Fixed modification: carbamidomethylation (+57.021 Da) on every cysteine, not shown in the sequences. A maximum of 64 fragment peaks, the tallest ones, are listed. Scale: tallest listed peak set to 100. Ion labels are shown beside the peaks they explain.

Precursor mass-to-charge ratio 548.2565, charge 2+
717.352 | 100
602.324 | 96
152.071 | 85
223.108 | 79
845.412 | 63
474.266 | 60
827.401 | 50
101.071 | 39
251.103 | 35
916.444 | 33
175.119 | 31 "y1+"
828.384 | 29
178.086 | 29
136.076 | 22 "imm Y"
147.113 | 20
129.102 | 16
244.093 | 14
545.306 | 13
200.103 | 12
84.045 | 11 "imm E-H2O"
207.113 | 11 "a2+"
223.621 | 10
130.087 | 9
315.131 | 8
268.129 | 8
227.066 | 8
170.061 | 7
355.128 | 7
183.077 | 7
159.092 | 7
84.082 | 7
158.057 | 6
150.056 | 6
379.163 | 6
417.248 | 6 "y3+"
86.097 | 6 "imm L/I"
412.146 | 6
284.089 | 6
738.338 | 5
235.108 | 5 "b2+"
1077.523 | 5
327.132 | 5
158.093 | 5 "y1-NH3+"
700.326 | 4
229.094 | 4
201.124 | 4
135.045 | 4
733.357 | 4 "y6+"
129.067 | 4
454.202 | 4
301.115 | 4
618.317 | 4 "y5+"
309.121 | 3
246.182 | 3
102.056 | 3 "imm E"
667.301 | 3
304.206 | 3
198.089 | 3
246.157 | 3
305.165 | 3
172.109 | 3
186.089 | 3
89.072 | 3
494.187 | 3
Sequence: YAAGDNSLER - 0.90
Modified residues: none
Precursor mass error: -0.7 ppm
Bond coverage: 5 of 9
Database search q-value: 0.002
Neutral mass: 1094.498 Da

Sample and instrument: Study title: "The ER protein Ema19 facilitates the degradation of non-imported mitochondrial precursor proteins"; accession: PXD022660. The study covers Chlamydomonas reinhardtii and Saccharomyces cerevisiae. The sample: material: cell lysate; medium: full medium with 2% glucose; extract: GFP-Trap co-immunoprecipitation, on-bead tryptic digest. Proteins were digested with trypsin. The data come from Q Exactive HF. The peak lists were processed by MaxQuant, which moves fragments of known charge to their 1+ m/z.